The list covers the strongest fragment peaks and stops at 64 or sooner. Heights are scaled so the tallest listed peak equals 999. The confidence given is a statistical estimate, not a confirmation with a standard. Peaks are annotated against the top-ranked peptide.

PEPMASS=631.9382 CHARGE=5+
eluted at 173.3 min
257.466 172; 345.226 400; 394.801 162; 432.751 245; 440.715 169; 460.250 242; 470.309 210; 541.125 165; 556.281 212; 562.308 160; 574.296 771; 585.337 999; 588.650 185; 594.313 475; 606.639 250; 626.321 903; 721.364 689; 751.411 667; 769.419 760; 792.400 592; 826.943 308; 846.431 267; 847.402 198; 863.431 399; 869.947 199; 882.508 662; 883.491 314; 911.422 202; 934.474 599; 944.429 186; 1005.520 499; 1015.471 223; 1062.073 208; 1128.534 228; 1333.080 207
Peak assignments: 345.23 y3 +AVR | 460.25 y4 +D | 574.30 y5 +N | 721.36 y6 +F | 792.40 y7 +A | 863.43 y8 +A | 934.47 y9 +A | 470.31 b4 | 585.34 b5 +D | 769.42 b7 +PS | 882.51 b8 +L | 826.94 b15²⁺ | 883.49 b16²⁺ +L | 1005.52 b18²⁺ +ED | 1062.07 b19²⁺ +L | 556.28 y5-H2O | 751.41 b7-H2O | 432.75 b8-H2O²⁺
Possible sequences: {"RVTIDPSLLADDKDLLEDLVAAAFNDAVR": 0.99}
Mods: none | Formula: C138H227N37O47 | Calculated mass: 3154.6510 Da | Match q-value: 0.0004 | Protein's organism: Cupriavidus metallidurans

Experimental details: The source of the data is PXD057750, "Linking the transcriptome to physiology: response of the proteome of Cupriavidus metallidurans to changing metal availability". Organism of origin: Cupriavidus metallidurans CH34. Sample details: medium: Tris-buffered mineral salt medium with sodium gluconate. The proteins were cleaved with trypsin. Setup: Orbitrap Exploris 480, HCD.